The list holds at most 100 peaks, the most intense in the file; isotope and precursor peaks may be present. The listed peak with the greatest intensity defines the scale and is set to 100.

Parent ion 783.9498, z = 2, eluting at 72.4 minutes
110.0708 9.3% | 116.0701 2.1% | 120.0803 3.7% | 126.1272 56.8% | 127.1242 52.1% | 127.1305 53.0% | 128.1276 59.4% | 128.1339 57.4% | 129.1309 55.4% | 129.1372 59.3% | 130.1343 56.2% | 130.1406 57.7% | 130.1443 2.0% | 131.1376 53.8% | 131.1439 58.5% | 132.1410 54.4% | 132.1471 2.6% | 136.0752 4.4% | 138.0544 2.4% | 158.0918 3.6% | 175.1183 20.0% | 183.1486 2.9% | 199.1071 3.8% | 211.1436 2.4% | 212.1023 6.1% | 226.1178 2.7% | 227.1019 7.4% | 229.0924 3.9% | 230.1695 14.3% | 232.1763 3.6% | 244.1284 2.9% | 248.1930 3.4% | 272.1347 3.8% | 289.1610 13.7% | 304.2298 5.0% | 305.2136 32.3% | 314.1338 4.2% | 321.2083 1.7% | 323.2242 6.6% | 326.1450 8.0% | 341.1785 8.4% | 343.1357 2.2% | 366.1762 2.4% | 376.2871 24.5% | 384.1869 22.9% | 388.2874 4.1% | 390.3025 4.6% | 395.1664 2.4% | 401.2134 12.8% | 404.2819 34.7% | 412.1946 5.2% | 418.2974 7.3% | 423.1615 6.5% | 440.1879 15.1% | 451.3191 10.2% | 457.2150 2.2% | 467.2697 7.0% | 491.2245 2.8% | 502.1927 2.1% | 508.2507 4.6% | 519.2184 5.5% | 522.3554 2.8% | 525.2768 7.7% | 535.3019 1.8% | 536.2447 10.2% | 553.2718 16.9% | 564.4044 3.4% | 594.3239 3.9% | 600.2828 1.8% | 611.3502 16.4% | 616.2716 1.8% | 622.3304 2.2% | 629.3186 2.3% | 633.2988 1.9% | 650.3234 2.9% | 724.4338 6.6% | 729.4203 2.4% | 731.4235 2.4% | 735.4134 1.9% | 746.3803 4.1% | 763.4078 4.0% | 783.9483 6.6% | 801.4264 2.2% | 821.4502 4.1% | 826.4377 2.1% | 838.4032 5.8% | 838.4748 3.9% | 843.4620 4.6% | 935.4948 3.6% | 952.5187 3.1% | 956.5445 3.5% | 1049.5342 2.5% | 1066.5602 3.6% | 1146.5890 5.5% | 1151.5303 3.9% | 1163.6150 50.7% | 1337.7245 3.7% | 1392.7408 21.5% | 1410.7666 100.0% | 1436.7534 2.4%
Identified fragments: y1 +R (175.12), y3 +PE (401.21), y5 +PI (611.35), y6 +L (724.43), y7 +N (838.47), y8 +N (952.52), y9 +N (1066.56), y10 +P (1163.62), b1 +[TMTpro]-V (404.28), b4 +PNN (729.42), b5 +N (843.46), b6 +L (956.54), y1-17 (158.09), y3-17 (384.19), y5-17 (594.32), y7-17 (821.45), y8-17 (935.49), y9-17 (1049.53), y9-17^2+ (525.28), y10-17 (1146.59), b5-17 (826.44), a1 (376.29), prec^2+ (783.95), int PNN (326.15), int NNN (343.14), int PNNN (440.19), int PNNNL (553.27), int PNNNLP (650.32), cleaved tag (305.21), tag reporter (126.13), tag reporter (127.12), tag reporter (127.13), tag reporter (128.13), tag reporter (128.13), tag reporter (129.13), tag reporter (129.14), tag reporter (130.13), tag reporter (130.14), tag reporter (130.14), tag reporter (131.14), tag reporter (131.14), tag reporter (132.14), tag reporter (132.15)
Candidate sequences:
1. [TMTpro]-VPNNNLPIPER	0.99
Modifications: a TMTpro tag on the N-terminus
Molecular formula: C63[13C]7H116N18[15N]2O20
Precursor mass error: +0.0 ppm
Intensity explained: 73%
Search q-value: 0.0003
Protein: Adipocyte enhancer-binding protein 1 (Aebp1, Q640N1)
Residues: 713-723
Organism: Mus musculus
Stretches of unproven order: P7-I8, P9-E10

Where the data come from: Sampled organism(s): Mus musculus. Sample details: material: chondrocytes; extract: total protein (unenriched); fraction: 01. Proteins were digested with trypsin. Acquisition was done on Orbitrap Fusion Lumos.